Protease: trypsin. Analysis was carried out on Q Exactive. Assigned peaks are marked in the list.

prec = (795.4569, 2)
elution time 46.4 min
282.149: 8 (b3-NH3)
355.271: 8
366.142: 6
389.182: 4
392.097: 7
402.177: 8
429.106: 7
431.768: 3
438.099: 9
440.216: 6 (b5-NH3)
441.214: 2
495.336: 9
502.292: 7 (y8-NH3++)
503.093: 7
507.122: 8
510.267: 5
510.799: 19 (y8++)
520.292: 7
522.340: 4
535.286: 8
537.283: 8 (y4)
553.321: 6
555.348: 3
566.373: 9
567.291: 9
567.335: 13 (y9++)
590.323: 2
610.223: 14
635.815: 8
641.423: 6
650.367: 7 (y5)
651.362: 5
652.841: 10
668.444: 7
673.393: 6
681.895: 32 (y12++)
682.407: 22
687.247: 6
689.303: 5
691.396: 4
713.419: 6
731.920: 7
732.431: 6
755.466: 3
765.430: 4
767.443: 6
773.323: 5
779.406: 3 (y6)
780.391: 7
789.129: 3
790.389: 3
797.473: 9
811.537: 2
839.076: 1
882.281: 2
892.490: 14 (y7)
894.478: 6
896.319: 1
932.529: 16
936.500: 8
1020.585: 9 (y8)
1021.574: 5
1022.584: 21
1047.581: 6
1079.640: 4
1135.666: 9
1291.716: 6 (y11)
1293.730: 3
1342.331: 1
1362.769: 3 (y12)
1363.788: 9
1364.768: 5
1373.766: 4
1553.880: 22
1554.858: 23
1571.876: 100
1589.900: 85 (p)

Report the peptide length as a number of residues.
Length: 14 residues.

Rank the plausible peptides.
QVAGTLKLELAQYR
Assignment confidence: almost certain

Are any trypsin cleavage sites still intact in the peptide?
Total missed: 1 (after K7).

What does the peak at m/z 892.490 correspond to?
The ion at m/z 892.490 is y7, corresponding to the last 7 residues (LELAQYR), charge 1+.

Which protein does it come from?
ATP synthase subunit alpha (atpA, Q96550), residues 448 to 461.

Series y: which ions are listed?
y4, y5, y6, y7, y8, y9, y11 and y12.